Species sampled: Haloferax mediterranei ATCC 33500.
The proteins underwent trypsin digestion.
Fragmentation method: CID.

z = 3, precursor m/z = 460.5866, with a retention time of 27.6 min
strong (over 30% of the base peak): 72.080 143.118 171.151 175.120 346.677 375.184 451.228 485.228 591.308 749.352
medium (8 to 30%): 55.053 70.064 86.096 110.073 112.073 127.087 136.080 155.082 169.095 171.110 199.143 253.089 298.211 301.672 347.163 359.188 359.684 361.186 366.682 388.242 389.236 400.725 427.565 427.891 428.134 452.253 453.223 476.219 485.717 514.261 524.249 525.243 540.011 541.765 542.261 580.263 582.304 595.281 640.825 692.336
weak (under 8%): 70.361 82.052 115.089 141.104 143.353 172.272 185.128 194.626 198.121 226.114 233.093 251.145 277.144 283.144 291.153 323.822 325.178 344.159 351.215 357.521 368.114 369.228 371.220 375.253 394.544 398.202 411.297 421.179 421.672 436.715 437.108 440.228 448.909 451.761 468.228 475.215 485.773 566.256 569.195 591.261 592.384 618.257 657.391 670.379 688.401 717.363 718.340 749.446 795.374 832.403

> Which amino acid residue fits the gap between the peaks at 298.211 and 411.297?
Difference 113.086, in line with leucine or isoleucine (L/I) (residue mass 113.084).

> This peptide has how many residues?
The peptide has 12 residues.

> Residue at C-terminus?
Arginine [R].

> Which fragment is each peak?
175.120  y1
388.242  y3
194.626  y3^2
301.672  y5^2
717.363  y6
359.188  y6^2
832.403  y7
485.228  y8^2
541.765  y9^2
591.308  y10^2
427.565  y11^3
199.143  b2
298.211  b3
411.297  b4
371.220  y3-NH3
476.219  y8-H2O^2
582.304  y10-H2O^2
171.151  a2
72.080  V immonium
86.096  L/I immonium
110.073  H immonium

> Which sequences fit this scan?
VVVIHDDVN(deam)GRR, very strong, 98%